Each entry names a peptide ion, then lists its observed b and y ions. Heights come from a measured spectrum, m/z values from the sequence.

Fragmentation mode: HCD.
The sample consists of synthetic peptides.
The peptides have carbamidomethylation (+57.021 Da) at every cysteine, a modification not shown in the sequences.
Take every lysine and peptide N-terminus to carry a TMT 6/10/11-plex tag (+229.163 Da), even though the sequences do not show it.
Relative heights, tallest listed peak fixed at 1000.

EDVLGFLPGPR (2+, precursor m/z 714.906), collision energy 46
175.119 120 y1,
272.172 80 y2,
329.193 40 y3,
359.213 180 b1,
426.246 330 y4,
474.240 1000 b2,
539.330 60 y5,
573.308 390 b3,
686.398 240 y6,
743.420 680 y7,
856.504 50 y8,
890.482 150 b6,
955.572 150 y9,
1003.566 20 b7,
1070.599 50 y10,
1254.693 20 b10

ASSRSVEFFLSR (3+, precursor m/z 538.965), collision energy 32
175.119 675 y1,
261.655 25 y4²⁺,
262.151 125 y2,
301.207 62 b1,
316.190 500 b4²⁺,
335.190 25 y5²⁺,
359.706 150 b5²⁺,
375.235 175 y3,
388.239 75 b2,
409.240 62 b6²⁺,
473.761 587 b7²⁺,
475.271 88 b3,
522.303 337 y4,
547.296 462 b8²⁺,
570.812 25 y9²⁺,
620.830 1000 b9²⁺,
657.844 137 y11²⁺,
669.372 712 y5,
677.372 837 b10²⁺,
720.888 700 b11²⁺,
798.414 475 y6,
897.483 162 y7,
984.515 250 y8,
1093.584 25 b8,
1240.652 38 b9

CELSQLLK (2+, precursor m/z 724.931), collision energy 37
376.276 1000 y1,
390.201 460 b1,
489.360 530 y2,
519.243 840 b2,
602.444 350 y3,
632.328 430 b3,
719.360 270 b4,
730.502 140 y4,
817.534 410 y5,
847.418 780 b5,
930.619 310 y6,
960.502 690 b6,
1059.661 200 y7,
1073.586 350 b7

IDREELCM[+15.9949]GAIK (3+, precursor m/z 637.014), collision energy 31
245.184 30 y2²⁺,
307.695 140 b3²⁺,
343.254 110 b1,
372.216 140 b4²⁺,
376.276 1000 y1,
382.731 50 y5²⁺,
436.737 570 b5²⁺,
458.281 420 b2,
462.746 100 y6²⁺,
489.360 800 y2,
493.279 220 b6²⁺,
519.288 70 y7²⁺,
560.397 320 y3,
573.295 430 b7²⁺,
583.809 50 y8²⁺,
617.418 1000 y4,
646.812 190 b8²⁺,
648.331 30 y9²⁺,
675.323 110 b9²⁺,
710.842 280 b10²⁺,
726.381 350 y10²⁺,
764.454 160 y5,
767.384 150 b11²⁺,
783.895 80 y11²⁺,
872.468 90 b5,
924.484 80 y6,
985.552 120 b6,
1037.568 130 y7,
1145.582 40 b7,
1166.611 20 y8,
1420.676 20 b10,
1533.760 60 b11

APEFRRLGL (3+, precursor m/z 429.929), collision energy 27
132.102 20 y1,
189.123 20 y2,
301.207 80 b1,
381.243 1000 y6²⁺,
458.309 10 y4,
494.290 10 y8²⁺,
527.303 280 b3

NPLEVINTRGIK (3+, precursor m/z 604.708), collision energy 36
344.213 490 b1,
351.745 20 y4²⁺,
376.276 200 y1,
402.269 40 y5²⁺,
441.266 30 b2,
459.290 30 y6²⁺,
489.360 50 y2,
515.832 20 y7²⁺,
546.381 250 y3,
554.350 70 b3,
565.366 250 y8²⁺,
629.888 70 y9²⁺,
633.872 80 b9²⁺,
662.383 20 b10²⁺,
683.393 340 b4,
686.430 70 y10²⁺,
718.925 20 b11²⁺,
734.956 1000 y11²⁺,
782.461 250 b5,
803.530 10 y5,
895.545 100 b6,
917.573 30 y6,
1009.588 40 b7,
1030.657 40 y7,
1110.636 10 b8,
1129.725 30 y8,
1258.768 40 y9,
1371.852 10 y10,
1468.905 10 y11

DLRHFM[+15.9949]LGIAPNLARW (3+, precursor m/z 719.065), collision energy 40
205.097 145 y1,
307.695 329 b3²⁺,
345.197 1000 b1,
361.198 132 y2,
376.224 224 b4²⁺,
378.711 105 y6²⁺,
414.230 26 y7²⁺,
432.235 145 y3,
449.758 276 b5²⁺,
458.281 224 b2,
523.276 118 b6²⁺,
545.319 92 y4,
608.329 316 b8²⁺,
614.382 224 b3,
659.362 145 y5,
664.871 197 b9²⁺,
700.390 263 b10²⁺,
751.441 53 b4,
756.415 631 y6,
805.937 158 b12²⁺,
827.452 447 y7,
898.510 66 b5,
940.536 118 y8,
997.558 395 y9,
1110.642 211 y10

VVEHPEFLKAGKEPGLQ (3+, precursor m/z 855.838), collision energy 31
147.076 154 y1,
329.239 385 b1,
414.235 385 y4,
428.307 231 b2,
460.756 77 b6²⁺,
534.290 154 b7²⁺,
557.350 539 b3,
693.429 154 y9²⁺,
694.409 615 b4,
749.971 154 y10²⁺,
769.461 846 b9²⁺,
804.979 231 b10²⁺,
823.506 461 y11²⁺,
833.490 77 b11²⁺,
888.027 77 y12²⁺,
920.504 77 b6,
936.553 1000 y13²⁺,
957.557 231 y7,
1005.083 231 y14²⁺,
1012.119 77 b12²⁺,
1028.594 231 y8,
1069.604 231 y15²⁺,
1076.640 231 b13²⁺,
1119.138 308 y16²⁺

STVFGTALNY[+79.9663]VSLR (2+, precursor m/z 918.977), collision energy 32
175.119 790 y1,
288.203 160 y2,
317.202 530 b1,
375.235 310 y3,
418.250 730 b2,
474.303 120 y4,
517.318 1000 b3,
664.387 660 b4,
717.333 110 y5,
721.408 230 b5,
822.456 350 b6,
831.376 230 y6,
893.493 440 b7,
944.460 260 y7,
1006.577 310 b8,
1015.497 250 y8,
1116.545 190 y9,
1120.620 170 b9,
1173.566 550 y10,
1320.635 660 y11,
1363.650 120 b10,
1419.703 160 y12,
1462.718 110 b11,
1520.751 210 y13,
1549.750 40 b12,
1662.834 130 b13

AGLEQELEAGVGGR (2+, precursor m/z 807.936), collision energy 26
175.119 210 y1,
232.140 60 y2,
289.162 210 y3,
301.207 590 b1,
358.229 230 b2,
388.230 50 y4,
445.252 170 y5,
471.313 390 b3,
516.289 1000 y6,
600.355 590 b4,
645.331 170 y7,
728.414 220 b5,
758.416 490 y8,
857.457 620 b6,
887.458 170 y9,
970.541 290 b7,
1015.517 440 y10,
1099.583 710 b8,
1144.559 310 y11,
1170.620 210 b9,
1227.642 200 b10,
1314.665 470 y13,
1326.710 220 b11,
1383.732 60 b12,
1440.753 120 b13

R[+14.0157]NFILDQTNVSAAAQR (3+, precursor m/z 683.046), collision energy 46
175.119 400 y1,
200.647 50 b1²⁺,
257.669 270 b2²⁺,
303.178 240 y2,
331.203 360 b3²⁺,
374.215 90 y3,
387.745 220 b4²⁺,
400.287 40 b1,
444.287 150 b5²⁺,
445.252 140 y4,
501.800 1000 b6²⁺,
514.330 50 b2,
516.289 170 y5,
565.830 110 b7²⁺,
603.321 410 y6,
661.398 110 b3,
673.375 50 b9²⁺,
702.389 110 y7,
774.482 90 b4,
816.432 120 y8,
887.566 30 b5,
917.480 60 y9,
1002.593 170 b6,
1045.538 30 y10,
1130.652 20 b7,
1160.565 20 y11,
1273.650 10 y12

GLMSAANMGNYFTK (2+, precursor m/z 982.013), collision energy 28
287.192 200 b1,
376.276 1000 y1,
400.276 590 b2,
477.323 550 y2,
531.316 610 b3,
618.348 490 b4,
624.392 420 y3,
689.385 540 b5,
760.422 520 b6,
787.455 180 y4,
874.465 470 b7,
901.498 120 y5,
958.520 580 y6,
1005.506 390 b8,
1062.527 110 b9,
1089.560 180 y7,
1176.570 170 b10,
1203.603 290 y8,
1274.640 230 y9,
1345.677 70 y10,
1432.709 150 y11,
1486.702 90 b12,
1563.750 60 y12

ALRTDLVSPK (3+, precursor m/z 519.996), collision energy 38
237.168 110 y2²⁺,
280.684 30 y3²⁺,
285.700 60 b3²⁺,
301.207 20 b1,
336.224 10 b4²⁺,
376.276 180 y1,
393.737 1000 b5²⁺,
414.291 40 b2,
450.279 90 b6²⁺,
473.328 430 y2,
499.813 80 b7²⁺,
543.329 80 b8²⁺,
560.361 280 y3,
591.856 10 b9²⁺,
659.429 80 y4,
772.513 130 y5,
786.467 40 b5,
899.551 20 b6,
998.620 20 b7,
1085.652 30 b8

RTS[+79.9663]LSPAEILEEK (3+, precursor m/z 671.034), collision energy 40
244.163 90 b2²⁺,
327.662 110 b3²⁺,
376.276 1000 y1,
386.271 90 b1,
427.720 110 b5²⁺,
487.319 120 b2,
505.318 660 y2,
511.765 140 b7²⁺,
576.287 340 b8²⁺,
632.829 40 b9²⁺,
634.361 780 y3,
747.445 570 y4,
860.529 150 y5,
989.572 50 y6,
1060.609 30 y7,
1151.566 30 b8,
1157.661 90 y8,
1244.694 20 y9